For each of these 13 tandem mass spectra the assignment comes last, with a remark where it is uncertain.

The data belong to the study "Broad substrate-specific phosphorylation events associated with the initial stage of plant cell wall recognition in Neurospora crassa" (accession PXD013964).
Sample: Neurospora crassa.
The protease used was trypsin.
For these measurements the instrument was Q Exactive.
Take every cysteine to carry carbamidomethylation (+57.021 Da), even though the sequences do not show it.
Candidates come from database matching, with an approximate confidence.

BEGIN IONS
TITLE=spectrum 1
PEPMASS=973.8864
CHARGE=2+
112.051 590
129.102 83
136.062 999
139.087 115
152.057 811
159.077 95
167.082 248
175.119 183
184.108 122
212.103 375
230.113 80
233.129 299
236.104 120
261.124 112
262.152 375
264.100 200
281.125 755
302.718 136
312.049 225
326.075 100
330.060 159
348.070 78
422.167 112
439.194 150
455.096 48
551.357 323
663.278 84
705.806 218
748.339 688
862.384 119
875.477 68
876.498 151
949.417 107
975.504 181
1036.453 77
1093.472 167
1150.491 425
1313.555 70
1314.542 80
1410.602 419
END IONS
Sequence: SAS[Phospho]PNPYGGSSNPGSMNSR
ID confidence: good
Chemical formula: C74H116N25O33PS
Precursor error: -2.2 ppm
Cleavages seen: 12 of 18
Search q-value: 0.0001
Protein's organism: Neurospora crassa
Interpreted peaks:
| m/z | ion |
|---|---|
| 175.119 | y1 |
| 262.152 | y2 |
| 748.339 | y7 |
| 862.384 | y8 |
| 949.417 | y9 |
| 1036.453 | y10 |
| 1093.472 | y11 |
| 1150.491 | y12 |
| 1313.555 | y13 |
| 1410.602 | y14 |
| 705.806 | y14^2 |
| 159.077 | b2 |
| 326.075 | b3 |
| 439.194 | b5-98 |

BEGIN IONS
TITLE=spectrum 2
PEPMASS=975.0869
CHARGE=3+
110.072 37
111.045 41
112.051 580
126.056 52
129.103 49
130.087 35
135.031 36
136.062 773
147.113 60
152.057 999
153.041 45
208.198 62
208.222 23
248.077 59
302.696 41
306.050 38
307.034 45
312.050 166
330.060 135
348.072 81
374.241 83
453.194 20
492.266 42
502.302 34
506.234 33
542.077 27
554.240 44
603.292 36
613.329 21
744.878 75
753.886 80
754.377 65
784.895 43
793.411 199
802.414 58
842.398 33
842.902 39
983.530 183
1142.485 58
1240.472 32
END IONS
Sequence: T[Phospho]MTHTATSNTNPPPS[Phospho]NQPQQQQGGIK
ID confidence: speculative
Alternative assignments: TMTHT[Phospho]ATSNTNPPPS[Phospho]NQPQQQQGGIK (speculative); TMT[Phospho]HTATSNTNPPPS[Phospho]NQPQQQQGGIK (speculative); TMTHTATS[Phospho]NTNPPPS[Phospho]NQPQQQQGGIK (speculative)
Same sequence; the site is what is uncertain.
Interpreted peaks for the leading candidate:
| m/z | ion |
|---|---|
| 147.113 | y1 |
| 374.241 | y4 |
| 502.302 | y5 |
| 983.530 | y9 |
| 492.266 | y9^2 |
| 842.398 | y15^2 |
| 1240.472 | b11 |
| 129.103 | y1-18 |
| 130.087 | y1-17 |
| 744.878 | y14-98^2 |
| 793.411 | y15-98^2 |
| 453.194 | b4-98 |
| 554.240 | b5-98 |
| 1142.485 | b11-98 |
| 110.072 | immonium H |
| 842.902 | y15^2+i |

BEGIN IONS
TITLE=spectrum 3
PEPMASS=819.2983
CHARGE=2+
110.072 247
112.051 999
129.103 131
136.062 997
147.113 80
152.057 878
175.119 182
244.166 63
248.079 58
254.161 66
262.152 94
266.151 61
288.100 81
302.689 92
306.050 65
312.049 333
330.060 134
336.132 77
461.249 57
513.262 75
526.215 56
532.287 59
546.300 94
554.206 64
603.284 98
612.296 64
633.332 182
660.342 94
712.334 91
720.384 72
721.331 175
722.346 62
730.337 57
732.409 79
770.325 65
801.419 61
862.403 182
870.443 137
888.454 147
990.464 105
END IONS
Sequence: S[Phospho]MSEHSS[Phospho]VSGGGLSR
ID confidence: tentative
Alternative assignments: SMS[Phospho]EHSS[Phospho]VSGGGLSR (speculative); S[Phospho]MSEHS[Phospho]SVSGGGLSR (speculative); SMS[Phospho]EHS[Phospho]SVSGGGLSR (speculative)
Same sequence; the site is what is uncertain.
Protein's organism: Neurospora crassa
Interpreted peaks for the leading candidate:
| m/z | ion |
|---|---|
| 175.119 | y1 |
| 262.152 | y2 |
| 546.300 | y6 |
| 633.332 | y7 |
| 801.419 | y9-98 |
| 888.454 | y10-98 |
| 513.262 | y11-98^2 |
| 288.100 | b3-98 |
| 554.206 | b5-98 |
| 110.072 | immonium H |

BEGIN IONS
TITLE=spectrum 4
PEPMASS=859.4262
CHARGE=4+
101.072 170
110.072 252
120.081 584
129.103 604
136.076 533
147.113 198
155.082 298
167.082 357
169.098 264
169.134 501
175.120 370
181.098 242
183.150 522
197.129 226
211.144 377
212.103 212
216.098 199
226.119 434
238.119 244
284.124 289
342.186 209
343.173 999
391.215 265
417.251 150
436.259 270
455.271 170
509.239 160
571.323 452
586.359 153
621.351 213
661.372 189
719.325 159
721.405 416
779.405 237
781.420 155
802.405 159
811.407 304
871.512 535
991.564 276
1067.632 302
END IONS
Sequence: VKESTSS[Phospho]PSAYPGSSPLAATNPSAPVPIMLVGNK
ID confidence: speculative
Alternative assignments: VKESTSSPSAY[Phospho]PGSSPLAATNPSAPVPIMLVGNK (speculative); VKESTS[Phospho]SPSAYPGSSPLAATNPSAPVPIMLVGNK (speculative); VKES[Phospho]TSSPSAYPGSSPLAATNPSAPVPIMLVGNK (speculative)
Same sequence; the site is what is uncertain.
Interpreted peaks for the leading candidate:
| m/z | ion |
|---|---|
| 147.113 | y1 |
| 417.251 | y4 |
| 661.372 | y6 |
| 871.512 | y8 |
| 436.259 | y8^2 |
| 1067.632 | y10 |
| 129.103 | y1-18 |
| 211.144 | b2-17 |
| 342.186 | int PIM |
| 455.271 | int PIML |
| 136.076 | immonium Y |

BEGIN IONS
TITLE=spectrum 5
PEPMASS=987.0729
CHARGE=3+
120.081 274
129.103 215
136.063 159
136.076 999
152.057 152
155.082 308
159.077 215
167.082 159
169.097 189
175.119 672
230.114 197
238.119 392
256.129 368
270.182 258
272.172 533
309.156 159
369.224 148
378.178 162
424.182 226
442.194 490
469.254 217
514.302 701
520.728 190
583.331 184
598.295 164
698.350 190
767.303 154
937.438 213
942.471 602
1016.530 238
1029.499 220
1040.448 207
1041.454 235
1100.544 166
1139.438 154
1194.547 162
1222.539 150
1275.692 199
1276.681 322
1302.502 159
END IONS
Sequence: RT[Phospho]QTEATSDSYPGTADASPFDS[Phospho]PLER
ID confidence: tentative
Alternative assignments: RTQT[Phospho]EATSDSYPGTADASPFDS[Phospho]PLER (tentative)
Same sequence; the site is what is uncertain.
Protein's organism: Neurospora crassa
Interpreted peaks for the leading candidate:
| m/z | ion |
|---|---|
| 175.119 | y1 |
| 514.302 | y4 |
| 1040.448 | y8 |
| 520.728 | y8^2 |
| 767.303 | b6 |
| 583.331 | y5-98 |
| 698.350 | y6-98 |
| 942.471 | y8-98 |
| 1029.499 | y9-98 |
| 1100.544 | y10-98 |
| 469.254 | b4-98 |
| 598.295 | b5-98 |
| 1139.438 | b10-18 |
| 1222.539 | b11-98 |
| 1302.502 | b11-18 |
| 155.082 | int PG |
| 159.077 | int GT |
| 230.114 | int QT |
| 238.119 | int PGT-18 |
| 256.129 | int PGT |
| 442.194 | int PGTAD |
| 120.081 | immonium F |
| 136.076 | immonium Y |
| 1041.454 | y8+i |

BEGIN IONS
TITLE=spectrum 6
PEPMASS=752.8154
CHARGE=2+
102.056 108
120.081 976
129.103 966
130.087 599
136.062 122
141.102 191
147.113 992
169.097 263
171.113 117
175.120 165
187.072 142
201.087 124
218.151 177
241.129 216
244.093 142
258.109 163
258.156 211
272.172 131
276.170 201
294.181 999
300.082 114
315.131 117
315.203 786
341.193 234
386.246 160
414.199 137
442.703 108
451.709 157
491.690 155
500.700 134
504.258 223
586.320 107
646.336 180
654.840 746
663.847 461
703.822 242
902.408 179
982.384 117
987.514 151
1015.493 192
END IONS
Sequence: TRT[Phospho]YSQNS[Phospho]LFK
ID confidence: tentative
Alternative assignments: TRT[Phospho]YS[Phospho]QNSLFK (speculative)
Same sequence; the site is what is uncertain.
Protein's organism: Neurospora crassa
Interpreted peaks for the leading candidate:
| m/z | ion |
|---|---|
| 147.113 | y1 |
| 294.181 | y2 |
| 258.156 | b2 |
| 129.103 | y1-18 |
| 130.087 | y1-17 |
| 276.170 | y2-18 |
| 241.129 | b2-17 |
| 341.193 | b3-98 |
| 504.258 | b4-98 |
| 500.700 | b8-98^2 |
| 703.822 | precursor-98^2 |
| 120.081 | immonium F |

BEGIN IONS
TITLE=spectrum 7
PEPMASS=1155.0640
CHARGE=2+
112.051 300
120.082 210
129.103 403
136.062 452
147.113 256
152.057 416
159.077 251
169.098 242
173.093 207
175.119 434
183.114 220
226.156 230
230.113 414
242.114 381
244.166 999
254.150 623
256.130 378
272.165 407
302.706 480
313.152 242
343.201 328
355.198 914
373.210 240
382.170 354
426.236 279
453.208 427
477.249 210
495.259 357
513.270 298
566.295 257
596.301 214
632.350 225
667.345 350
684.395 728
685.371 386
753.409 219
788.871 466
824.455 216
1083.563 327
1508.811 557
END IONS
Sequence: LSAASTATPSAVASATAS[Phospho]PTLEPK
ID confidence: good
Chemical formula: C95H162N25O39P
Precursor error: -2.8 ppm
Cleavages seen: 6 of 23
Protein's organism: Neurospora crassa
Interpreted peaks:
| m/z | ion |
|---|---|
| 147.113 | y1 |
| 244.166 | y2 |
| 373.210 | y3 |
| 684.395 | y6 |
| 272.165 | b3 |
| 343.201 | b4 |
| 129.103 | y1-18 |
| 226.156 | y2-18 |
| 355.198 | y3-18 |
| 753.409 | y7-98 |
| 824.455 | y8-98 |
| 1083.563 | y11-98 |
| 1508.811 | y16-98 |
| 183.114 | b2-18 |
| 254.150 | b3-18 |
| 513.270 | b6-18 |
| 159.077 | int SA |
| 173.093 | int TA |
| 230.113 | int SAA |
| 256.130 | int PSA |
| 426.236 | int PSAVA |

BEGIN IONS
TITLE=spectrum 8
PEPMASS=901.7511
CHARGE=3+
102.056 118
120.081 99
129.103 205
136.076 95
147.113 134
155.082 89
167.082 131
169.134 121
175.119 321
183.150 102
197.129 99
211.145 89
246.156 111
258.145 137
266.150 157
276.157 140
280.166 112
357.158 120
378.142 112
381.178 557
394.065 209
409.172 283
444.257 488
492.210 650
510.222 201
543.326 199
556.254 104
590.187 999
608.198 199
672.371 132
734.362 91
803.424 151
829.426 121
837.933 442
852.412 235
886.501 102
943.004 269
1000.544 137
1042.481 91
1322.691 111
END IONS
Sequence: [Gln->pyro-Glu]-QDS[Phospho]LTIPLS[Phospho]PSVANHNTIEVPATR
ID confidence: firm
Chemical formula: C110H181N31O44P2
Precursor error: -1.4 ppm
Cleavages seen: 10 of 23
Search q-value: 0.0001
Protein's organism: Neurospora crassa
Interpreted peaks:
| m/z | ion |
|---|---|
| 175.119 | y1 |
| 444.257 | y4 |
| 543.326 | y5 |
| 672.371 | y6 |
| 886.501 | y8 |
| 1000.544 | y9 |
| 1322.691 | y12 |
| 803.424 | y15^2 |
| 394.065 | b3 |
| 608.198 | b5 |
| 837.933 | y16-98^2 |
| 943.004 | y18-98^2 |
| 409.172 | b4-98 |
| 510.222 | b5-98 |
| 590.187 | b5-18 |
| 169.134 | int VP-28 |
| 183.150 | int IP-28 |
| 197.129 | int VP |
| 211.145 | int IP |
| 258.145 | int SVA |
| 378.142 | int PLS[Phospho] |
| 102.056 | immonium E |

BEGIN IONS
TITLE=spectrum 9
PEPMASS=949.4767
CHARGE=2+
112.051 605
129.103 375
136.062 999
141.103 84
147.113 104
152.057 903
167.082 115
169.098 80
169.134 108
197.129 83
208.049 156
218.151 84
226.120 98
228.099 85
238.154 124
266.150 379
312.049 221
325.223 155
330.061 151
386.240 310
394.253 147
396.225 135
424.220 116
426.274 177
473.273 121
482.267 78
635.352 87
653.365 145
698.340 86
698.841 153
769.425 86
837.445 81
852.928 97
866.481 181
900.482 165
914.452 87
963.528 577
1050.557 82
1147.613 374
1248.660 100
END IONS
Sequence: S[Phospho]ASPVKTPSPPPAQSPAAK
ID confidence: tentative
Alternative assignments: SAS[Phospho]PVKTPSPPPAQSPAAK (tentative)
Same sequence; the site is what is uncertain.
Protein's organism: Neurospora crassa
Interpreted peaks for the leading candidate:
| m/z | ion |
|---|---|
| 147.113 | y1 |
| 218.151 | y2 |
| 386.240 | y4 |
| 473.273 | y5 |
| 769.425 | y8 |
| 866.481 | y9 |
| 963.528 | y10 |
| 482.267 | y10^2 |
| 1050.557 | y11 |
| 1147.613 | y12 |
| 1248.660 | y13 |
| 129.103 | y1-18 |
| 228.099 | b3-98 |
| 424.220 | b5-98 |
| 653.365 | b7-98 |
| 837.445 | b9-98 |
| 900.482 | precursor-98^2 |
| 266.150 | int PPA |
| 325.223 | int PVK |
| 426.274 | int PVKT |

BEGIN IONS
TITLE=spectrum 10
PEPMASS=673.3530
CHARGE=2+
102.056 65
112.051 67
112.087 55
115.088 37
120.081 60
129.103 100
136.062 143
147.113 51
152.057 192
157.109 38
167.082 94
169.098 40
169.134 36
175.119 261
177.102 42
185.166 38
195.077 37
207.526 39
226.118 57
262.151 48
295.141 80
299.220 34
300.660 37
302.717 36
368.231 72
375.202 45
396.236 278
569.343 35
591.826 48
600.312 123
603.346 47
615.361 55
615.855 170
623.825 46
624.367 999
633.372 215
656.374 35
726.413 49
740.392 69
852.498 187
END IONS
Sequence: RAVS[Phospho]PVSPSPLR
ID confidence: good
Chemical formula: C55H97N18O19P
Precursor error: -0.0 ppm
Cleavages seen: 4 of 11
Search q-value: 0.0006
Protein's organism: Neurospora crassa
Interpreted peaks:
| m/z | ion |
|---|---|
| 175.119 | y1 |
| 569.343 | y5 |
| 656.374 | y6 |
| 852.498 | y8 |
| 157.109 | y1-18 |
| 368.231 | y3-17 |
| 396.236 | b4-98 |
| 299.220 | a3 |
| 624.367 | precursor-98^2 |
| 112.087 | immonium R-17 |

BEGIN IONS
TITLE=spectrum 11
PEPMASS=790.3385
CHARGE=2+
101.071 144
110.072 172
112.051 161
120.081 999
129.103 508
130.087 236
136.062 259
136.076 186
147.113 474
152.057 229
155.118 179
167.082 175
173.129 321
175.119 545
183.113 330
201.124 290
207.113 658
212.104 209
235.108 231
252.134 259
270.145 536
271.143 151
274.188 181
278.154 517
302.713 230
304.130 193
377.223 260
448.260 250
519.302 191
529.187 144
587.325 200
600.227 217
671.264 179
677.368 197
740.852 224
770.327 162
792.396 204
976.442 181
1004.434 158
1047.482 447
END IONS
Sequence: LSSFAS[Phospho]DDSAAAVMK
ID confidence: firm
Chemical formula: C63H103N16O27PS
Precursor error: -0.8 ppm
Cleavages seen: 8 of 14
Protein's organism: Neurospora crassa
Interpreted peaks:
| m/z | ion |
|---|---|
| 147.113 | y1 |
| 278.154 | y2 |
| 377.223 | y3 |
| 448.260 | y4 |
| 519.302 | y5 |
| 677.368 | y7 |
| 792.396 | y8 |
| 201.124 | b2 |
| 129.103 | y1-18 |
| 130.087 | y1-17 |
| 976.442 | y10-98 |
| 1047.482 | y11-98 |
| 183.113 | b2-18 |
| 270.145 | b3-18 |
| 173.129 | a2 |
| 207.113 | int SF-28 |
| 235.108 | int SF |
| 120.081 | immonium F |

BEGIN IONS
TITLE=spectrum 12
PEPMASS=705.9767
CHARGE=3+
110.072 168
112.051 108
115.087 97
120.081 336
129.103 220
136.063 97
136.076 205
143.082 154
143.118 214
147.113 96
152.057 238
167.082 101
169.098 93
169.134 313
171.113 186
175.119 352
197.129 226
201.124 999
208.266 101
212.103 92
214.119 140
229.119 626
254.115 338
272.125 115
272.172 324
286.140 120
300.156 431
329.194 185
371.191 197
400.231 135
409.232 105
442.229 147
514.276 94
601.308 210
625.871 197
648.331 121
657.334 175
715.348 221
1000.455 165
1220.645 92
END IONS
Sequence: DLAAAVEGLSCS[Phospho]FNSNAGPR
ID confidence: tentative
Alternative assignments: DLAAAVEGLS[Phospho]CSFNSNAGPR (tentative)
Same sequence; the site is what is uncertain.
Protein's organism: Neurospora crassa
Interpreted peaks for the leading candidate:
| m/z | ion |
|---|---|
| 175.119 | y1 |
| 272.172 | y2 |
| 329.194 | y3 |
| 400.231 | y4 |
| 514.276 | y5 |
| 601.308 | y6 |
| 715.348 | y7 |
| 229.119 | b2 |
| 300.156 | b3 |
| 371.191 | b4 |
| 442.229 | b5 |
| 201.124 | a2 |
| 115.087 | int AA-28 |
| 143.082 | int AA |
| 143.118 | int AV-28 |
| 171.113 | int AV |
| 214.119 | int AAA |
| 286.140 | int VEG |
| 120.081 | immonium F |

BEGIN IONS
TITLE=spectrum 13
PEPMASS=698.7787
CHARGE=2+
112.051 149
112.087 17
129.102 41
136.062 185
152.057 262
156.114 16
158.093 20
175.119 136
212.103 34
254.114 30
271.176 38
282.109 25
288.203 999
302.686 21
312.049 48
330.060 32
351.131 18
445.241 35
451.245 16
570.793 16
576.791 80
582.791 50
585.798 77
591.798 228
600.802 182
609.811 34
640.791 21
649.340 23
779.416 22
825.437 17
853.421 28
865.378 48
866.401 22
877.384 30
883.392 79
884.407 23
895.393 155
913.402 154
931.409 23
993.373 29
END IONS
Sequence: [Acetyl]-S[Phospho]STSSS[Phospho]RVDLR
ID confidence: speculative
Alternative assignments: [Acetyl]-S[Phospho]STSS[Phospho]SRVDLR (speculative); [Acetyl]-S[Phospho]STS[Phospho]SSRVDLR (speculative); [Acetyl]-SS[Phospho]TSSS[Phospho]RVDLR (speculative)
Same sequence; the site is what is uncertain.
Interpreted peaks for the leading candidate:
| m/z | ion |
|---|---|
| 175.119 | y1 |
| 288.203 | y2 |
| 158.093 | y1-17 |
| 271.176 | y2-17 |
| 895.393 | y7-17 |
| 451.245 | y8-98^2 |
| 112.087 | immonium R-17 |